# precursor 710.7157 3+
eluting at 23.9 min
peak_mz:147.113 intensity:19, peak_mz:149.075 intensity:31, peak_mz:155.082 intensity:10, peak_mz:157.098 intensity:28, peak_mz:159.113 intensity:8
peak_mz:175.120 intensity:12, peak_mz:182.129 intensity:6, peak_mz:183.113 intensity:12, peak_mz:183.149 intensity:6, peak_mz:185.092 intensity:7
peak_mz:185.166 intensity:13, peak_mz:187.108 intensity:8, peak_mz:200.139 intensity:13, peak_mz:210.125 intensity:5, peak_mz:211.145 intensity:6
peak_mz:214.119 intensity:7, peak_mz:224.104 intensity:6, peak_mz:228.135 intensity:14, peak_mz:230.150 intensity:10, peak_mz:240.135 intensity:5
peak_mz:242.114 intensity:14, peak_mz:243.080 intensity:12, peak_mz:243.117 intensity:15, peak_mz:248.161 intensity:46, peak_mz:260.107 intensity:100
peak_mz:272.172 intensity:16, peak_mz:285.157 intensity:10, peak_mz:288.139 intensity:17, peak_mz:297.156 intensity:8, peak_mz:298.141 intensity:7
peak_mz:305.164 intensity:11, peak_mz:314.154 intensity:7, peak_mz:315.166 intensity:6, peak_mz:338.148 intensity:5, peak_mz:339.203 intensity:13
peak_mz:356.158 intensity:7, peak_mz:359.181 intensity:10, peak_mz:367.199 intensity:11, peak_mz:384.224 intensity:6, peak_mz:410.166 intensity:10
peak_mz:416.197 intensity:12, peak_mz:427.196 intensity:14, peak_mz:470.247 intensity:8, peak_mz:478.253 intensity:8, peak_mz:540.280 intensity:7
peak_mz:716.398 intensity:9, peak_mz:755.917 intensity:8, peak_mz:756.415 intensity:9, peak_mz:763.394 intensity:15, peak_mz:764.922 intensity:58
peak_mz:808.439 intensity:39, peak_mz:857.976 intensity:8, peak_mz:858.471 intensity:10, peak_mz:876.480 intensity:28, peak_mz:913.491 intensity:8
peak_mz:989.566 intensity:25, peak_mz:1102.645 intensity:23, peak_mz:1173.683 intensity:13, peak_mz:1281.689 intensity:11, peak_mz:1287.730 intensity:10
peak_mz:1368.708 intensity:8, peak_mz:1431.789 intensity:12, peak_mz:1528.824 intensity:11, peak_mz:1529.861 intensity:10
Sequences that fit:
* GVMQVSPGSNALIIRETETK (very high, 99%)
PTMs: none
Error: +4.8 ppm
Bond coverage: 15 of 19
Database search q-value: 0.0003
Stretches of unproven order: G1-V2, G8-S9, R15-E16, T17-E18
Annotated peaks: 147.113 is y1; 248.161 is y2; 478.253 is y4; 763.394 is y6; 876.480 is y7; 989.566 is y8; 1102.645 is y9; 1173.683 is y10; 1287.730 is y11; 1431.789 is y13; 716.398 is y13^2; 1528.824 is y14; 764.922 is y14^2; 808.439 is y15^2; 857.976 is y16^2; 157.098 is b2; 288.139 is b3; 416.197 is b4; 230.150 is y2-H2O; 858.471 is y7-H2O; 755.917 is y14-H2O^2; 756.415 is y14-NH3^2; 913.491 is y17-NH3^2; 155.082 is int PG; 159.113 is int VS-CO; 185.092 is int SP; 187.108 is int VS; 200.139 is int QV-CO; 224.104 is int SPG-H2O; 228.135 is int QV; 242.114 is int SPG; 260.107 is int MQ; 297.156 is int QVS-H2O; 315.166 is int QVS; 356.158 is int PGSN; 427.196 is int PGSNA; 540.280 is int PGSNAL

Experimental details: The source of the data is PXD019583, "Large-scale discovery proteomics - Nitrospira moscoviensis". The biological source of the sample is Nitrospira moscoviensis. Sample details: strain: M-1; genome: NZ_CP011801.1; material: cells; medium: NOB mineral salts medium with nitrite; setting: membrane bioreactor, steady state; extract: membrane protein fraction (DDM solubilised). Proteolytic enzyme: trypsin. The mass spectrometer was Q Exactive.